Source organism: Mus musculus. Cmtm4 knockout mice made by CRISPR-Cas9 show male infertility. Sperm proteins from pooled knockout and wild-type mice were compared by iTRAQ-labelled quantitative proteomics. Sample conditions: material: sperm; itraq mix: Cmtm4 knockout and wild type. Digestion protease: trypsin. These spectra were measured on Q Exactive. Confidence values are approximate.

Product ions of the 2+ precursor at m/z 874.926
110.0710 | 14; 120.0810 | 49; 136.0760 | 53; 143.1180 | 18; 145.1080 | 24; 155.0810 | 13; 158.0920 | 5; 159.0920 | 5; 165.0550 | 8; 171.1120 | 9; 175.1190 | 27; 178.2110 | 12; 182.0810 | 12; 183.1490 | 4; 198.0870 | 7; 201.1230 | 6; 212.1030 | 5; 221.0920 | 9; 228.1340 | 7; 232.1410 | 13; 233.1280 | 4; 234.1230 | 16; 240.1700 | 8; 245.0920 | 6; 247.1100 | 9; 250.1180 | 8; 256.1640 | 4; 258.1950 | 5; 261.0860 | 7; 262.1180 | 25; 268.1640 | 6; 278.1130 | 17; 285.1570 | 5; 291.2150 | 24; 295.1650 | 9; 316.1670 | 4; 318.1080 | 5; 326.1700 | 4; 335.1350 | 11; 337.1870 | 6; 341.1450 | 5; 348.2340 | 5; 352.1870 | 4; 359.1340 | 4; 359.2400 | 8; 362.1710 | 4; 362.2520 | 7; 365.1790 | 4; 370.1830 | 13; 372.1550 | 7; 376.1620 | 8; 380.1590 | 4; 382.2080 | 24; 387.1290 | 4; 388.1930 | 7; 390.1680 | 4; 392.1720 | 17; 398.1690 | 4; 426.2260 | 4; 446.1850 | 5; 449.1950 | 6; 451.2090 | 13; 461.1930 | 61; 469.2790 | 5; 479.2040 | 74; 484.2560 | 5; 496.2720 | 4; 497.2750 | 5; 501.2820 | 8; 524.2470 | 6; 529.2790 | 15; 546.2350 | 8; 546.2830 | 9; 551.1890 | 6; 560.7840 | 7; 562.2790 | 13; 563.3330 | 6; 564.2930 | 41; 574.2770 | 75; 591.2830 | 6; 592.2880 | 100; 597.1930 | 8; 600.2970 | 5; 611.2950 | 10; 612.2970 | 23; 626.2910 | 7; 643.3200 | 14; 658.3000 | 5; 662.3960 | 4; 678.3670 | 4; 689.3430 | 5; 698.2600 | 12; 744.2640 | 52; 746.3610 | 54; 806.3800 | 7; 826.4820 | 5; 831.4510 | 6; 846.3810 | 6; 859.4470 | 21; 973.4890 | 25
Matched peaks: 182.08 (y1); 295.17 (y2); 352.19 (y3); 232.14 (b1); 392.17 (b2); 479.20 (b3); 592.29 (b4); 689.34 (b5); 746.36 (b6); 859.45 (b7); 973.49 (b8); 461.19 (b3-H2O); 574.28 (b4-H2O); 451.21 (a3); 564.29 (a4); 831.45 (a7); 143.12 (internal GI-CO); 155.08 (internal PG); 171.11 (internal GI); 201.12 (internal SL); 221.09 (internal YG); 228.13 (internal IN); 234.12 (internal NF-CO); 250.12 (internal NY-CO); 262.12 (internal NF); 268.16 (internal LPG); 278.11 (internal NY); 285.16 (internal GIN); 335.14 (internal NYG); 376.16 (internal NFN); 382.21 (internal PGIN); 529.28 (internal PGINF); 643.32 (internal PGINFN); 120.08 (Imm-F); 136.08 (Imm-Y); 145.11 (whole tag)
Candidates:
- (itraq4)-SC(cam)SLPGINFNYGLY	99%
Molecular formula: C77[13C]3H117N18[15N]O23S
Intensity explained: 63%
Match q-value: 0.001
From protein: Cilia- and flagella-associated protein 77 (Cfap77, A0A087WRI3)
Position in protein: 75-88
Organism: Mus musculus
Termini: one end was not made by the enzyme
Order not fixed by the main ion series: F9-Y11